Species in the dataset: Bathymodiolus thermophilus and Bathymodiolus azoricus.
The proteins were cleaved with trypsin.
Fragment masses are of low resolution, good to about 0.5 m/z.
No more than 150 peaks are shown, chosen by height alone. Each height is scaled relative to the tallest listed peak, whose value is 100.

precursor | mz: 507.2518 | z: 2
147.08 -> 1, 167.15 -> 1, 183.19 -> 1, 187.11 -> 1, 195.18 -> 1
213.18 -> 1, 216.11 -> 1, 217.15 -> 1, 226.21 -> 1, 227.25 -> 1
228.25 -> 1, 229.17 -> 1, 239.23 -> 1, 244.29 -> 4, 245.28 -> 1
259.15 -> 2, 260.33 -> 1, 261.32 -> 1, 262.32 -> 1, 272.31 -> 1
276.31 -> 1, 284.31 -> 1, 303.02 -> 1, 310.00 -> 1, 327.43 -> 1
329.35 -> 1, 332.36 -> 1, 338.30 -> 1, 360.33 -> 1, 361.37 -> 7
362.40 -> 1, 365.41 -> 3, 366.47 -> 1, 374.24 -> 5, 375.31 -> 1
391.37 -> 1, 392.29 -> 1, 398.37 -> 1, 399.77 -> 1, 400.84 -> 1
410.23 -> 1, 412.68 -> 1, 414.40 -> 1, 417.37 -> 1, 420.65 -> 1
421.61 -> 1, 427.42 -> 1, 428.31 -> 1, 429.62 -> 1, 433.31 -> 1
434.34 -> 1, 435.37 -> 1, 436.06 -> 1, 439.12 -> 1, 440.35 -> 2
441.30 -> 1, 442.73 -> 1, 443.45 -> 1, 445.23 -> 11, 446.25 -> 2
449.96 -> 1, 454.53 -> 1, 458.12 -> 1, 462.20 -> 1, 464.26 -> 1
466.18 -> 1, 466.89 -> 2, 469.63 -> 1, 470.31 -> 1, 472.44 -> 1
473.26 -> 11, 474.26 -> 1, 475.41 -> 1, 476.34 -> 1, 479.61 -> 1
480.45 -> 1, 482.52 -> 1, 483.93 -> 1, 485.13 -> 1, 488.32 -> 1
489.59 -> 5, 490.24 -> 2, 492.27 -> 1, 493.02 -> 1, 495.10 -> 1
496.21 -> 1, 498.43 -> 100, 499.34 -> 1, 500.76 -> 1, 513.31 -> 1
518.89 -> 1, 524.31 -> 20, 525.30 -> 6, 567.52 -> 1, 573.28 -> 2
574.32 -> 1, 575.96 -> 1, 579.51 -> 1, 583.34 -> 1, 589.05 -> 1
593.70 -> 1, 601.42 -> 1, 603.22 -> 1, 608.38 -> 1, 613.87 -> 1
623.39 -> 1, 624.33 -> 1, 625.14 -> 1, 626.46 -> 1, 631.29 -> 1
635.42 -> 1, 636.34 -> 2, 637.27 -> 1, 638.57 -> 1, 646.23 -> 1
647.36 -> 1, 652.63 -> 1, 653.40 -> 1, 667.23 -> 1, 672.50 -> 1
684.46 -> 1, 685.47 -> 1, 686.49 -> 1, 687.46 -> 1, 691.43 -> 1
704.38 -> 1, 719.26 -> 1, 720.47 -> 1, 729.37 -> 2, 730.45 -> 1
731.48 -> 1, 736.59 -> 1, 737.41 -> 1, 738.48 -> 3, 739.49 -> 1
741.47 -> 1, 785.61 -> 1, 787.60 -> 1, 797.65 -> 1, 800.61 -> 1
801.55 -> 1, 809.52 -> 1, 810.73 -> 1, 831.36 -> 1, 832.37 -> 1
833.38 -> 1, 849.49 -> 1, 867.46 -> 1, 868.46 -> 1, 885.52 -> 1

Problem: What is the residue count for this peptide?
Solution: A total of 8 residues.

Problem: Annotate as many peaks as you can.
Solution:
m/z 361.37: y3
m/z 524.31: y4
m/z 738.48: y6
m/z 374.24: b3-NH3
m/z 473.26: b4-NH3
m/z 636.34: b5-NH3
m/z 498.43: precursor-H2O^2
m/z 362.40: y3 M+1
m/z 375.31: b3-NH3 M+1
m/z 474.26: b4-NH3 M+1
m/z 525.30: y4 M+1
m/z 637.27: b5-NH3 M+1
m/z 739.49: y6 M+1

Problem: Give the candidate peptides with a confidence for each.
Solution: QM[Oxidation]DVYTIK (confidence 0.99)